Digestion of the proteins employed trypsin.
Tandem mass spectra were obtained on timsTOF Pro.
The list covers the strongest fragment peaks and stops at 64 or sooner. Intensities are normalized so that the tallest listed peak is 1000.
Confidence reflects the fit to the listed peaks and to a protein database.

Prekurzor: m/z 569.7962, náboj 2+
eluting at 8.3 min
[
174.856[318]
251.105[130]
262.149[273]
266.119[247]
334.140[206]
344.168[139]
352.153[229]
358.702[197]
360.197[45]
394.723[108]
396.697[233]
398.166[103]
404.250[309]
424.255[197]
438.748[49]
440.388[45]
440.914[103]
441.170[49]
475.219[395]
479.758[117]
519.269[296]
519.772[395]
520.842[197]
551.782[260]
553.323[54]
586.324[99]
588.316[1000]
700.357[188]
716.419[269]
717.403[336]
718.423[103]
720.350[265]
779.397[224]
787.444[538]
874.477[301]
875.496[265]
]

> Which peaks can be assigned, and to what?
internal YS 251.11
b3-H2O 334.14
b3 352.15
y6 2+ 358.70
y3 360.20
y4 475.22
y9 2+ 519.27
y5 588.32
b7 779.40
y7 787.44
y8 874.48

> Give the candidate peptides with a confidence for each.
TYSAKLDNAR (near certain, 99%)

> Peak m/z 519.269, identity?
m/z 519.269 is assigned as y9 2+, that is, the last 9 residues (YSAKLDNAR), charge 2+.

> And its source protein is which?
Prelamin-A/C (JEQ12_000979, A0A836APU3), residues 266 to 275 (shared; other genes: 1).

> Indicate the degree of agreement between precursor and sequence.
m/z calculated: 569.7962. Resulting error: 0.0 ppm.